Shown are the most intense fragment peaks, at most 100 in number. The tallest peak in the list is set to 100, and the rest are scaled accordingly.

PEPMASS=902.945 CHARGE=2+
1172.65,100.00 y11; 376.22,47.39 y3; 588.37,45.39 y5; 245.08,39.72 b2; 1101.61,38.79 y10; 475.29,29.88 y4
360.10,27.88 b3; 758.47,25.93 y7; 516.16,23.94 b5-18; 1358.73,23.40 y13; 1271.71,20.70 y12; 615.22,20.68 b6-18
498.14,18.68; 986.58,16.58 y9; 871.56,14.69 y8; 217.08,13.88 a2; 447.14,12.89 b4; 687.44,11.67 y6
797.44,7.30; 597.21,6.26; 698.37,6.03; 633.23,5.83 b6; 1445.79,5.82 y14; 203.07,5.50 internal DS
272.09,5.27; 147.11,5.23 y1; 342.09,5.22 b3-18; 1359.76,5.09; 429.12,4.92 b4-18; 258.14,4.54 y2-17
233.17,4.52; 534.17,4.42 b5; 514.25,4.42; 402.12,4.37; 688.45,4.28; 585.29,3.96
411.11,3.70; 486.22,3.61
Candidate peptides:
1. DEDSSVADDIAVLVTQK	almost certain
Intensity explained: 88%
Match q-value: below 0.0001
Species: Nezara viridula
Observed mass: 1803.875 Da

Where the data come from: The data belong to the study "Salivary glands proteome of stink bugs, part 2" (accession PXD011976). The biological source of the sample is Nezara viridula. Salivary gland proteomes of two phytophagous stink bugs, the invasive brown marmorated stink bug and the native southern green stink bug, were characterised by LC-MS/MS to compare salivary protein functions relevant to plant-insect interactions. This part of the dataset holds the southern green stink bug sample. Sample details: material: salivary glands; sex and stage: mature female; extract: soluble protein extract, trypsin digest. Protease for the digest: trypsin. Instrument for these spectra: Q Exactive Plus.